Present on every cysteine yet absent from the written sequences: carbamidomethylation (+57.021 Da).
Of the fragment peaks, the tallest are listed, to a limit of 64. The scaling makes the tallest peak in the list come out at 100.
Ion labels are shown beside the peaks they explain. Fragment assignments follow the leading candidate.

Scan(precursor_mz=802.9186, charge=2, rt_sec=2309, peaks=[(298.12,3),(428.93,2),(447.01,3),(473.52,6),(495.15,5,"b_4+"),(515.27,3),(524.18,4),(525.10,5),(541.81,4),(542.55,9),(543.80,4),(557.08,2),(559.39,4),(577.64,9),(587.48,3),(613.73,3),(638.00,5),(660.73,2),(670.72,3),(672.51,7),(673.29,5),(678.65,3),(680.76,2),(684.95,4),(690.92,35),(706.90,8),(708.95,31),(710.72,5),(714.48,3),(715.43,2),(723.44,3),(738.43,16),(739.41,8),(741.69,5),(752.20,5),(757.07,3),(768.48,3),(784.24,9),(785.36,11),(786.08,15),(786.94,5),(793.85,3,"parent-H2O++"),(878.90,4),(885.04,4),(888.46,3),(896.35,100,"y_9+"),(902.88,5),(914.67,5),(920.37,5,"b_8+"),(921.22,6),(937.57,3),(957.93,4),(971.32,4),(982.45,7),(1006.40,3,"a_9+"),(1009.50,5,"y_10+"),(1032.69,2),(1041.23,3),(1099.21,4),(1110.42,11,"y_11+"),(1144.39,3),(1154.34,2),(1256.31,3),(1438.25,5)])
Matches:
1. FSFITIPNNGPGNAR, strong, 90%
Elemental formula: C72H109N21O21
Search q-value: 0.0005
Precursor neutral mass: 1603.823 Da
Order not shown by the fragments: F1-I4, P7-N8, N9-R15

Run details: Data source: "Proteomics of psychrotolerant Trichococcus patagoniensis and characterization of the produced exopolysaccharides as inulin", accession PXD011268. The sample analysed here came from Trichococcus patagoniensis. Experimental condition: strain: DSM 18806T; material: cells; treatment: growth at 0 °C; extract: French press lysate, in-gel tryptic digest; fraction: gel slice c. Enzymatic digestion was performed using trypsin. Fragmentation by CID; spectra measured on LTQ Orbitrap. Expect fragment mass errors of up to 0.5 m/z.